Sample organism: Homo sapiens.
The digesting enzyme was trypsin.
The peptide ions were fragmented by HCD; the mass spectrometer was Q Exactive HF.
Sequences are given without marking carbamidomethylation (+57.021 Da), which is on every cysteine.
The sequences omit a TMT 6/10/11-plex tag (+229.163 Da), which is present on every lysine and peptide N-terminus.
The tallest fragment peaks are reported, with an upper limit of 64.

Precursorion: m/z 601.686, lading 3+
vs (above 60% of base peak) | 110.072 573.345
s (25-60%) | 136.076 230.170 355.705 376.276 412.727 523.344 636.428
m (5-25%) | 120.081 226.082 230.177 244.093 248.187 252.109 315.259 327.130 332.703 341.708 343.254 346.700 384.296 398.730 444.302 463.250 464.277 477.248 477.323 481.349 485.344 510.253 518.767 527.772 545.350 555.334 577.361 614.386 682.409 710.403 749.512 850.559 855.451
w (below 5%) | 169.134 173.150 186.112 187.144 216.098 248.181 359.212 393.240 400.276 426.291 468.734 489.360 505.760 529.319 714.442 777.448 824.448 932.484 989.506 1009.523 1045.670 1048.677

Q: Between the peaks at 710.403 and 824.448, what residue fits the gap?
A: gap=114.045; residue=asparagine (N); residue mass=114.043

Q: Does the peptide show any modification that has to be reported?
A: Nope.

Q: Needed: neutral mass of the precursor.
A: Computed: 1802.036 Da. Method: (m/z − 1.00728) × 3.

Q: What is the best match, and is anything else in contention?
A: {"LTEHNETILFK": "very high"}

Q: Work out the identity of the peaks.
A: 376.276 [y1] | 523.344 [y2] | 636.428 [y3] | 749.512 [y4] | 850.559 [y5] | 343.254 [b1] | 444.302 [b2] | 573.345 [b3] | 710.403 [b4] | 355.705 [b4^2] | 824.448 [b5] | 412.727 [b5^2] | 477.248 [b6^2] | 527.772 [b7^2] | 426.291 [b2-H2O] | 555.334 [b3-H2O] | 346.700 [b4-H2O^2] | 468.734 [b6-NH3^2] | 518.767 [b7-H2O^2] | 315.259 [a1] | 545.350 [a3] | 682.409 [a4] | 216.098 [NE-CO internal] | 226.082 [NE-H2O internal] | 244.093 [NE internal] | 252.109 [HN internal] | 110.072 [imm. H] | 120.081 [imm. F] | 230.170 [cleaved tag]

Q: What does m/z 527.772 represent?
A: Identity of m/z 527.772: b7^2 - the first 7 residues (LTEHNET), charge 2+.